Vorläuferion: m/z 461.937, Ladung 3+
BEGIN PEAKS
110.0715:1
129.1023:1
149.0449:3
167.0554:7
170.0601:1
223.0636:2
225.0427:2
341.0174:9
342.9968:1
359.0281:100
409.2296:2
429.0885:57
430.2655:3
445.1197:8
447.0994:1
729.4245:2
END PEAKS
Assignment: EKVNALGK(+114.04)PVSK - toss-up, 55%
Neutral mass: 1382.789 Da
Peak labels:
y4 430.27
y6 729.42
y1-H2O 129.10

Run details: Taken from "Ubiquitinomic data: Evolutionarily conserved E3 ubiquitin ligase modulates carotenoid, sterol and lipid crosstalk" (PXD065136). The sample under study is from Phaffia rhodozyma. Sample details: strain: CBS 6938; genotype: wild type; material: cells; time: 12 h culture; extract: K-ε-GG ubiquitin remnant peptide enrichment. The protease here was trypsin. MS instrument: Q Exactive HF-X | fragmentation: HCD.